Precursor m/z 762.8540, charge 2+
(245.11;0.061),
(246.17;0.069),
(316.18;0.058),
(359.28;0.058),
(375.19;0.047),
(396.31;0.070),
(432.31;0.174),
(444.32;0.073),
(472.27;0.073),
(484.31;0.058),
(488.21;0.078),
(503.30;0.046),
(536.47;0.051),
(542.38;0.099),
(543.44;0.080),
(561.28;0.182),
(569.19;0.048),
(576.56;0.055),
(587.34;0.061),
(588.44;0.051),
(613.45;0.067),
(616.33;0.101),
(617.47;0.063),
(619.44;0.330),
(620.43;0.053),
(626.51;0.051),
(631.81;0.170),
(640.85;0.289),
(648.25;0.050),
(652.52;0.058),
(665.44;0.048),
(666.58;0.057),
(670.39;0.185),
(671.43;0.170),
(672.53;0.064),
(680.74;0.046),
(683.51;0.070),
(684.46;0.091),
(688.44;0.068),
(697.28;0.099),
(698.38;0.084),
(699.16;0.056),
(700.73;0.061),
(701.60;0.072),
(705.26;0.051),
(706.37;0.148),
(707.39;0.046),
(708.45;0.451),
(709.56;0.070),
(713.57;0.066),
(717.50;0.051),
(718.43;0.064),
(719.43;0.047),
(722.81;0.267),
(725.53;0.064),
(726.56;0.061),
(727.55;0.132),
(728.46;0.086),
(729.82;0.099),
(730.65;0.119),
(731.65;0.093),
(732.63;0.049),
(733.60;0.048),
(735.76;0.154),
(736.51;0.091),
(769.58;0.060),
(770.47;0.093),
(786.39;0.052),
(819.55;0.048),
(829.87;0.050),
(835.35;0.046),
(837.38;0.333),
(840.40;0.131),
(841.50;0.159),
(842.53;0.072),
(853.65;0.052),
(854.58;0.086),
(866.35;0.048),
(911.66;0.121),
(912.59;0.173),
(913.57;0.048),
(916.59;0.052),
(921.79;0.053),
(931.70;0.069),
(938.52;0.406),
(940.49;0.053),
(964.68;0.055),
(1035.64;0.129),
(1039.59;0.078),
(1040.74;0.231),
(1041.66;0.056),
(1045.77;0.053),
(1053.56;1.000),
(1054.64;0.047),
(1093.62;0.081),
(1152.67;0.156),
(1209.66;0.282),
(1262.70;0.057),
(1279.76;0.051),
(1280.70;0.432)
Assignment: IMAGVDTEFEGEAR [firm]
Modifications: none | Matched intensity: 44% | Bonds covered: 11 of 13 | Measured neutral mass: 1523.693 Da | Residues the ladder does not order: G11-E12, A13-R14
Identified fragments:
246.17  y2
316.18  b3
432.31  y4
444.32  a5
472.27  b5
561.28  y5
587.34  b6
640.85  y12++
670.39  b7-H2O
688.44  b7
706.37  y13++
708.45  y6
709.56  y6 iso1
819.55  y7-H2O
837.38  y7
938.52  y8
964.68  b9
1053.56  y9
1054.64  y9 iso1
1093.62  b10
1152.67  y10
1209.66  y11
1262.70  y12-H2O
1279.76  b12
1280.70  y12

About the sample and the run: Cleavage enzyme: trypsin. Fragment tolerance: 0.5 m/z.